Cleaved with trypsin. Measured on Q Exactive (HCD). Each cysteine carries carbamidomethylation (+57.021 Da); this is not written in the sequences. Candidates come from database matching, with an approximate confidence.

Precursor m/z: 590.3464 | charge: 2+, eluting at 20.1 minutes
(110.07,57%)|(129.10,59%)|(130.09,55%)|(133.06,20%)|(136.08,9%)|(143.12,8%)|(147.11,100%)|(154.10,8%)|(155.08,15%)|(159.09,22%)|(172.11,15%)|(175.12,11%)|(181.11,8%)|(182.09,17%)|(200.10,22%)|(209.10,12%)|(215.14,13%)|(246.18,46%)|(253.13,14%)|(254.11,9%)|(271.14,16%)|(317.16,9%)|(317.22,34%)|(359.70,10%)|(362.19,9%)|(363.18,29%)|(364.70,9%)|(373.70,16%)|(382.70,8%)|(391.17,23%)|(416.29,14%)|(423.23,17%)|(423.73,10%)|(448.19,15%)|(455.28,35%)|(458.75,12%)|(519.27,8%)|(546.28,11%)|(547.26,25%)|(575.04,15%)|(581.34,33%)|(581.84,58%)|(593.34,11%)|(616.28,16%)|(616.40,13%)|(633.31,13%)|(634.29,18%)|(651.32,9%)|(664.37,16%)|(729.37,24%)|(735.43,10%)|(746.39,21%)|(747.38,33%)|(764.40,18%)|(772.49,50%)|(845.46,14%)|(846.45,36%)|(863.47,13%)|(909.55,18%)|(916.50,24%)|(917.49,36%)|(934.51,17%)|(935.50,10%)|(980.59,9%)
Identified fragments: 110.07 = imm. H | 129.10 = y1-H2O | 130.09 = y1-NH3 | 147.11 = y1 | 172.11 = a2 | 181.11 = AH-CO internal | 182.09 = b2-H2O | 200.10 = b2 | 209.10 = AH internal | 246.18 = y2 | 253.13 = b3-H2O | 254.11 = b3-NH3 | 271.14 = b3 | 317.16 = b7-H2O²⁺ | 317.22 = y3 | 373.70 = b8-H2O²⁺ | 382.70 = b8²⁺ | 391.17 = b4-NH3 | 416.29 = y4 | 423.23 = b9-H2O²⁺ | 423.73 = b9-NH3²⁺ | 448.19 = b5-NH3 | 455.28 = y9²⁺ | 458.75 = b10-H2O²⁺ | 546.28 = b6-H2O | 547.26 = b6-NH3 | 581.34 = prec-H2O²⁺ | 581.84 = prec-NH3²⁺ | 616.40 = y6 | 633.31 = b7-H2O | 634.29 = b7-NH3 | 651.32 = b7 | 746.39 = b8-H2O | 747.38 = b8-NH3 | 764.40 = b8 | 772.49 = y8 | 845.46 = b9-H2O | 846.45 = b9-NH3 | 863.47 = b9 | 909.55 = y9 | 916.50 = b10-H2O | 917.49 = b10-NH3 | 934.51 = b10 | 980.59 = y10
Candidates, best first:
#1 QAAHGVSIVAVK | 99%
Modified residues: none
Molecular formula: C52H90N16O15
Calculated mass: 1178.6772 Da
Error: +0.9 ppm
Backbone bonds with an ion: 9 of 11
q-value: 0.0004
Neutral mass: 1178.678 Da
Order not fixed by the main ion series: Q1-A2, G5-V6